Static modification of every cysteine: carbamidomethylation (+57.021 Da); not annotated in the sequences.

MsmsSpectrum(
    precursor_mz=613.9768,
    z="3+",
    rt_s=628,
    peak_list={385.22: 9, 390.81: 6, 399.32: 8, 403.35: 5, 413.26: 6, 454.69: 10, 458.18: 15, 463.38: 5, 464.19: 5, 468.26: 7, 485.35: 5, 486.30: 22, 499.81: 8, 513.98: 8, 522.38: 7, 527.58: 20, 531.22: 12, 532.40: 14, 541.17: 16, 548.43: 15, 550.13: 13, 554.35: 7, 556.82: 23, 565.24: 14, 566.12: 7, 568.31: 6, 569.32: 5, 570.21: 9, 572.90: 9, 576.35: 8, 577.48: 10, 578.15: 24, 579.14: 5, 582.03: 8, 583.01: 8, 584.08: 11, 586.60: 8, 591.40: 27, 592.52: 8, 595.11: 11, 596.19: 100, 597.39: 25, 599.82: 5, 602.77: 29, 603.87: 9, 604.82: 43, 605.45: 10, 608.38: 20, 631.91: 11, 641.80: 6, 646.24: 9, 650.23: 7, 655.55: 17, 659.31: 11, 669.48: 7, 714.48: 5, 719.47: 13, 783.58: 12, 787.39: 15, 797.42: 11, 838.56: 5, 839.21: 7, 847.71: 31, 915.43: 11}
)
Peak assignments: {"847.71": "b13++", "591.40": "b9++", "655.55": "b10++", "541.17": "b4", "787.39": "y6", "458.18": "y7++", "719.47": "b11++", "531.22": "y4", "783.58": "b12++", "659.31": "y5", "797.42": "b6", "915.43": "y7", "385.22": "a3 or y3-H2O", "399.32": "b6++", "522.38": "y8++", "650.23": "y10++", "413.26": "b3", "714.48": "y11++", "463.38": "b7++"}
Rank 1: RQQQQQQQQQQQQK [0.99]
Chemical formula: C72H122N30O27
Matched intensity: 28%
Bonds covered: 10 of 13
Source protein: DENN domain-containing protein 4B (Dennd4b, Q3U1Y4)
Organism: Mus musculus
Precursor neutral mass: 1838.909 Da

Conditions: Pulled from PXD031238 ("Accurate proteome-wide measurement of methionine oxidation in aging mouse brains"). Material from Mus musculus was analysed. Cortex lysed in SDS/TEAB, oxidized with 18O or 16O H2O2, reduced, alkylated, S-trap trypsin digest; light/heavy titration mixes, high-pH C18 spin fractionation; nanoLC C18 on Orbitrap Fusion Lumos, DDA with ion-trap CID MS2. Sample details: strain: C57BL/6; material: brain cortex. Enzyme used for proteolysis: trypsin. Acquisition: CID on Orbitrap Fusion Lumos. The fragment scans are low resolution (about ±0.5 m/z).